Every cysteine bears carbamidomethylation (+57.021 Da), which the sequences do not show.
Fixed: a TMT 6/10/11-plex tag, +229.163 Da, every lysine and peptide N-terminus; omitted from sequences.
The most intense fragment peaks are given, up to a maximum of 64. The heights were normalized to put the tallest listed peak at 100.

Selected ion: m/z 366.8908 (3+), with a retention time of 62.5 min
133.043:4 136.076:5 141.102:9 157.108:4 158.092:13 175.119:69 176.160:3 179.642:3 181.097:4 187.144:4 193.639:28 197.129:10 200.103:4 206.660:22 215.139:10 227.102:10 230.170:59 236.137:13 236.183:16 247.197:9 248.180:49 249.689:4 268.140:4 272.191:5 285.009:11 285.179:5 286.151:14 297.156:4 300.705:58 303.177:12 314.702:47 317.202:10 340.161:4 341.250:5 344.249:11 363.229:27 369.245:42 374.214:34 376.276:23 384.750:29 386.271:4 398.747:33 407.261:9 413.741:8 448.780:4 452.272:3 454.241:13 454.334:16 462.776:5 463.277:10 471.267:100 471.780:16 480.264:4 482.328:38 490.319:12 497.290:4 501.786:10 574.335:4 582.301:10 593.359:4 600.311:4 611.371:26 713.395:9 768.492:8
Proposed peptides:
1. RLEPAQR - very high, 99%
Modifications: only the fixed ones
Molecular formula: C44[13C]4H84N15[15N]O13
Monoisotopic mass: 1097.6508 Da
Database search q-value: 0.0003
Source protein: Zinc finger protein 3 (ZNF3, P17036)
Residues: 67-73
Species: Homo sapiens
Labelled peaks:
157.11	y1-H2O+
158.09	y1-NH3+
175.12	y1+
193.64	b1++
200.10	int. AQ
227.10	int. EP
230.17	whole tag
236.14	y4++
286.15	y2-NH3+
297.16	int. PAQ
303.18	y2+
314.70	b3++
363.23	b4++
374.21	y3+
386.27	b1+
398.75	b5++
454.24	y4-NH3+
462.78	b6++
471.27	y4+
482.33	b2-NH3+
582.30	y5-H2O+
600.31	y5+
611.37	b3-NH3+
713.40	y6+

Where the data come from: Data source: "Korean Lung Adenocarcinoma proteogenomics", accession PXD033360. The sample is from Homo sapiens. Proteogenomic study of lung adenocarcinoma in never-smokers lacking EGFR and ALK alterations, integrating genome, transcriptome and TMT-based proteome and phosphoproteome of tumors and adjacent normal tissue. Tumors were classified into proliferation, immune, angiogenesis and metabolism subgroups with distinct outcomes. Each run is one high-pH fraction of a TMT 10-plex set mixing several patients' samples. Sample conditions: material: lung tissue; clinical group: never-smoker lung adenocarcinoma without EGFR or ALK alteration; extract: tryptic peptides, high-pH reversed-phase fraction, global proteome; fraction: 10. Digest: trypsin. Peptides were fragmented with HCD and the spectra were recorded on Q Exactive.